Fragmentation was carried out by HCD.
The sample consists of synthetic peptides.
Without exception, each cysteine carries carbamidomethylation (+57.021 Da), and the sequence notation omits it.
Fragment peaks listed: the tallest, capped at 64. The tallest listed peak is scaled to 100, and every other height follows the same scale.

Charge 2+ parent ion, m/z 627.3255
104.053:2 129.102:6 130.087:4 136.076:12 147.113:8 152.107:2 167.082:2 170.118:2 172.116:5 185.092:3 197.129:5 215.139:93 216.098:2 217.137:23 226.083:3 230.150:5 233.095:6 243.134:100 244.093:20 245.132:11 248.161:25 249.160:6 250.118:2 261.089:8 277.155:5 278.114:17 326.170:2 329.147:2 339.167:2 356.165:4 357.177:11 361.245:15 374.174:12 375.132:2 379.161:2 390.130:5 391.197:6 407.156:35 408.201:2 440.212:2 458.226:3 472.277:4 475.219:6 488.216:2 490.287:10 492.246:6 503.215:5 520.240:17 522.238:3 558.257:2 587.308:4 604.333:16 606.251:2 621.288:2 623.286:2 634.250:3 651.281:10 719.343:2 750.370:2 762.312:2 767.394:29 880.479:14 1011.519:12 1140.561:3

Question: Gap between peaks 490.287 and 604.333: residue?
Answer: Gap 114.046: asparagine (N), residue mass 114.043.

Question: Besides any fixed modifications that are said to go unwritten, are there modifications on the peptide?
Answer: The answer is no.

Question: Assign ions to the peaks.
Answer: 104.053 M immonium | 129.102 y1-H2O | 130.087 y1-NH3 | 136.076 Y immonium | 147.113 y1 | 215.139 a2 | 216.098 internal NE-CO | 217.137 internal ML-CO | 226.083 internal NE-H2O | 230.150 y2-H2O | 233.095 internal EM-CO | 243.134 b2 | 244.093 internal NE | 245.132 internal ML | 248.161 y2 | 249.160 internal LY-CO | 250.118 internal YN-CO | 261.089 internal EM | 277.155 internal LY | 278.114 internal YN | 339.167 internal NEI-H2O | 356.165 b3-H2O | 357.177 internal NEI | 361.245 y3 | 374.174 b3 | 391.197 internal LYN | 407.156 internal YNE | 458.226 internal NEIT | 472.277 y4-H2O | 490.287 y4 | 520.240 internal LYNE | 522.238 internal MLYN | 587.308 y5-NH3 | 604.333 y5 | 750.370 y6-NH3 | 767.394 y6 | 880.479 y7 | 1011.519 y8 | 1140.561 y9

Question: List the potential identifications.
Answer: LEMLYNEITK (confidence 99%)

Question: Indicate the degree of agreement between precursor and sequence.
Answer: The calculated m/z equals 627.3259; accordingly, the error equals -0.7 ppm.

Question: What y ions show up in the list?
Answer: y1, y2, y3, y4, y5, y6, y7, y8 and y9.

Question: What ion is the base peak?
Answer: m/z 243.134 represents b2, namely the first 2 residues (LE), charge 1+.